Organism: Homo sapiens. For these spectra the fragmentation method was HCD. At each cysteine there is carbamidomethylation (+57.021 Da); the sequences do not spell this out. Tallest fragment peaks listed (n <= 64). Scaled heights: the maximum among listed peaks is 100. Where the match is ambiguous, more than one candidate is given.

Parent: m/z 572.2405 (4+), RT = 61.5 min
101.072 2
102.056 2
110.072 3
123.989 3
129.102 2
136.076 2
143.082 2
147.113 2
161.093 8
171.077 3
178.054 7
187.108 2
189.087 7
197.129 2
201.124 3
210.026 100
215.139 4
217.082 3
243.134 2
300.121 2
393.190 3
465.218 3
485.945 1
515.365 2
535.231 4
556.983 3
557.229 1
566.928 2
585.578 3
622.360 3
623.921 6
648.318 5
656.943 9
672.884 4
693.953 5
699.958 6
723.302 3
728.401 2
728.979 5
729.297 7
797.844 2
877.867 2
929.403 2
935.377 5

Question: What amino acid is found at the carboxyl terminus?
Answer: Cysteine, written C.

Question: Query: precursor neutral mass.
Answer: Multiplying (m/z − 1.00728) by 4 gives a neutral mass of 2284.933 Da.

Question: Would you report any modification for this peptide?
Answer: Yes. Modification(s): deamidation on N5.

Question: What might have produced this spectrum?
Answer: TSEVN(+0.98)CYRCGESGHLAREC
Reliability: 0.99
Not ruled out: none

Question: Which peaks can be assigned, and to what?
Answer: {"y(4)": 535.23, "y(5)": 648.32, "y(6)^2": 393.19, "y(8)^2": 465.22, "y(13)^2": 797.84, "y(14)^2": 877.87, "y(14)^3": 585.58, "y(15)^2": 935.38, "y(15)^3": 623.92, "y(16)^3": 656.94, "y(17)^3": 699.96, "b(2)": 189.09, "b(2)-H2O": 171.08, "b(3)-H2O": 300.12, "a(2)": 161.09, "imm. E": 102.06, "imm. H": 110.07, "imm. Y": 136.08}

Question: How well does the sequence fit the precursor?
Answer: Computed m/z 572.2388, giving +3.0 ppm error.